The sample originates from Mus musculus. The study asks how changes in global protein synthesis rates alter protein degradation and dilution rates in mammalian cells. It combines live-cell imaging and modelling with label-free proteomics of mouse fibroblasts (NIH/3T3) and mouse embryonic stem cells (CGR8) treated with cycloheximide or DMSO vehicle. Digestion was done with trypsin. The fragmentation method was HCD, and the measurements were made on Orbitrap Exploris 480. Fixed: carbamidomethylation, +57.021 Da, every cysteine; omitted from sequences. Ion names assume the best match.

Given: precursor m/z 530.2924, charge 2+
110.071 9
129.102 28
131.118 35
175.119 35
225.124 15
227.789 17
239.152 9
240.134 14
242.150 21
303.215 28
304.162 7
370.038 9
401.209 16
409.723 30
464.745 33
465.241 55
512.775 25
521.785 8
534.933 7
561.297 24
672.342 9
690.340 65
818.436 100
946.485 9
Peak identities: y1 at 175.119, b2-NH3 at 225.124, b2 at 242.150, y2 at 303.215, y6-NH3 2+ at 401.209, y6 2+ at 409.723, y7-H2O 2+ at 464.745, y7-NH3 2+ at 465.241, parent-NH3 2+ at 521.785, y4 at 561.297, y5 at 690.340, y6 at 818.436, y7 at 946.485
Match: LQKEEEKR - 99%
Elemental formula: C44H78N14O16; Explained intensity: 72%; Bond coverage: 6 of 7; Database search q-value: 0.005; Protein: Golgi resident protein GCP60 (Acbd3, Q8BMP6); Location: 204-211; Organism: Mus musculus; Observed mass: 1058.570 Da; Residues the ladder does not order: none